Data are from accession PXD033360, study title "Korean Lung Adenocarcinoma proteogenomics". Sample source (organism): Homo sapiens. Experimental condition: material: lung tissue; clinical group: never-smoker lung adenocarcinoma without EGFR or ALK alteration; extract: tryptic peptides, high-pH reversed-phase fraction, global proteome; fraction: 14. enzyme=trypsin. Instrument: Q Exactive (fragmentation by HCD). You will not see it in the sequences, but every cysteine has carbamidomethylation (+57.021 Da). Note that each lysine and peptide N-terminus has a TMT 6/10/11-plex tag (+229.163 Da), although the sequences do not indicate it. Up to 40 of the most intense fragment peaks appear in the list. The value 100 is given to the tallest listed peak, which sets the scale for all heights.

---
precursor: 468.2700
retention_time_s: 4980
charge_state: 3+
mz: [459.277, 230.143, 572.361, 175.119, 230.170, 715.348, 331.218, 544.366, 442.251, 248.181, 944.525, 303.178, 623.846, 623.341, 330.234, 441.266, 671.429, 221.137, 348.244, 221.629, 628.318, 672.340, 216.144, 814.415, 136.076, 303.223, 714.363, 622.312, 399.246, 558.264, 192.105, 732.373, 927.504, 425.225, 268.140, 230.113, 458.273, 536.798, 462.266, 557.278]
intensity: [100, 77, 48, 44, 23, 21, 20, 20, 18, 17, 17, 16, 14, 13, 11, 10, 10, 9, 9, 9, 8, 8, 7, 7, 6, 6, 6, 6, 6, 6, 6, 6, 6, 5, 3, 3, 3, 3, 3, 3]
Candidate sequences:
  TQIVSADQRR [99%]
Modified residues: only the fixed ones; Chemical formula: C55[13C]4H104N19[15N]O19; Precursor mass error: -0.7 ppm; Intensity explained: 76%; Bond coverage: 6 of 9; Protein: Unconventional myosin-Vb (MYO5B, Q9ULV0); Position in protein: 1266-1275; Taxon: Homo sapiens; Residues the ladder does not order: S5-D7, Q8-R9
Ions assigned: {"y1": 175.119, "y3^2": 230.143, "y6": 732.373, "y9^2": 536.798, "b1": 331.218, "b2": 459.277, "b3": 572.361, "b4": 671.429, "b7": 944.525, "y3-NH3^2": 221.629, "y4-NH3": 557.278, "y5-NH3": 628.318, "y6-H2O": 714.363, "y6-NH3": 715.348, "y7-NH3": 814.415, "b2-H2O": 441.266, "b2-NH3": 442.251, "b7-NH3": 927.504, "a1": 303.223, "a3": 544.366, "precursor-H2O^3": 462.266, "intact tag": 230.170}